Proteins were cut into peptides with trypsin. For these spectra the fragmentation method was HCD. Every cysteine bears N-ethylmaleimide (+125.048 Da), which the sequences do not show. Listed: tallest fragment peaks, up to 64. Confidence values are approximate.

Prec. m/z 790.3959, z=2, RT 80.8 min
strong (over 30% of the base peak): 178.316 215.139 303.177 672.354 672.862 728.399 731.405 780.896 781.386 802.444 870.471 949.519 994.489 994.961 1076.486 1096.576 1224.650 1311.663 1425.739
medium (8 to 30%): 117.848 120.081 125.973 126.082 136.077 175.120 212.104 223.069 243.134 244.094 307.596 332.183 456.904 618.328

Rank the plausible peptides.
GPGGSGAFFALVTDAGR (prob. 0.99)

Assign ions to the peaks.
ion	m/z
y10	1096.576
y9	949.519
y8	802.444
y12	1224.650
y15	1425.739
precursor-H2O++	781.386
y13	1311.663
y7	731.405
y3	303.177
b3	212.104
immonium F	120.081
y1	175.120
y6	618.328
internal-DAG	244.094

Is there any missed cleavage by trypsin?
There are none.

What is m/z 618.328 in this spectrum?
m/z 618.328 is y6: the last 6 residues (VTDAGR), charge 1+.

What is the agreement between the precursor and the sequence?
m/z (calc) = 790.3968; error = -1.1 ppm.